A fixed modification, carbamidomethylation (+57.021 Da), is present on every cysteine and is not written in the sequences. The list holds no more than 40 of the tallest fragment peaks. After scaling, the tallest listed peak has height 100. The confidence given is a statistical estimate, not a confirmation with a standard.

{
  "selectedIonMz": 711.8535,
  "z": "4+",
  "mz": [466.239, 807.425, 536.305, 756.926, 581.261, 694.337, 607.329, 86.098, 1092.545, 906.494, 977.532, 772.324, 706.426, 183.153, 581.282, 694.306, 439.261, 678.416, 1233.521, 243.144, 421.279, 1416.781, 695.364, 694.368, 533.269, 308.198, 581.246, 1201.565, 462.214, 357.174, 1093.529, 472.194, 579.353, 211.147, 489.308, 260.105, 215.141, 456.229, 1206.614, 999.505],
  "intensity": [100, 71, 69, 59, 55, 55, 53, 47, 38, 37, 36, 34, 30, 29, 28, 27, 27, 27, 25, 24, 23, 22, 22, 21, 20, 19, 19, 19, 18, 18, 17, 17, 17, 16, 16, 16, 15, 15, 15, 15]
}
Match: SNDPQMVAENFVPPLLDAVLIDYQR
Probability: 90%
Modified residues: none; Error: -11.1 ppm; Matched intensity: 53%; Protein: Exportin-1 (XPO1, O14980); Residues whose order the peaks leave open: S1-V7, A8-F11, P13-L16, Y23-R25
Ion assignments: 86.10 L/I immonium, 421.28 PPLL internal, 466.24 y3, 536.31 PPLLD internal, 581.26 y4, 694.34 y5, 756.93 y13^2+, 772.32 b7, 807.43 y6, 906.49 y7, 977.53 y8, 1092.55 y9, 1233.52 b11

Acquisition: Sample organism: Homo sapiens. Experimental condition: strain: 201B7 induced pluripotent stem cell line (passage 32); material: cell lysate tryptic digest. Digest: trypsin. The experiment used TripleTOF 5600 as its mass spectrometer.